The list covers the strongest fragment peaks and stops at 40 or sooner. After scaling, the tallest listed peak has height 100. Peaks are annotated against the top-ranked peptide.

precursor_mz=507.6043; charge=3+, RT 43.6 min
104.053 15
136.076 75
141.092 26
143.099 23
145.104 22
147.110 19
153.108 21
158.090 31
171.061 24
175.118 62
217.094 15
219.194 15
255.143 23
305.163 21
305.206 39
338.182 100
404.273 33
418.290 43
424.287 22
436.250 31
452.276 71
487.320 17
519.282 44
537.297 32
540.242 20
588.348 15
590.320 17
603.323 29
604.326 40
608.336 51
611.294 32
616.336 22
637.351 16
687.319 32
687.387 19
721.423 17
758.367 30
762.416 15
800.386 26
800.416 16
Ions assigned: immonium M (104.053) | immonium Y (136.076) | y(1)-NH3 (158.090) | y(1) (175.118) | y(7)+++ (305.163) | y(2) (338.182) | b(1) (436.250) | b(2)-H2O (519.282) | b(2) (537.297) | y(4) (540.242) | b(3)-H2O (590.320) | b(3) (608.336) | y(5) (687.319) | b(4) (721.423) | y(6) (800.386)
Candidates:
1. (itraq8)-MTAIIFSDYR (0.99)
Modifications: an iTRAQ 8-plex tag on the N-terminus
Elemental formula: C62[13C]7H109N16[15N]O19S
Theoretical neutral mass: 1519.8012 Da
Cleavages seen: 8 of 9
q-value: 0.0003
Order not fixed by the main ion series: S7-D8

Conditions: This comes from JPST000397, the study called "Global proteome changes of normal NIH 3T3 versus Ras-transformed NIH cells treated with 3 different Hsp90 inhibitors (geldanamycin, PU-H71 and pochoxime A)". This sample is of Mus musculus origin. Sample conditions: material: cultured fibroblast cells; time: 24 h treatment; medium: DMEM with 10% fetal bovine serum; mixed in run: normal NIH-3T3 and Ras-transformed NIH-3T3 cells treated with vehicle (DMSO), geldanamycin, PU-H71 or pochoxime A. Digestion enzyme: trypsin. Acquisition was done on TripleTOF 5600.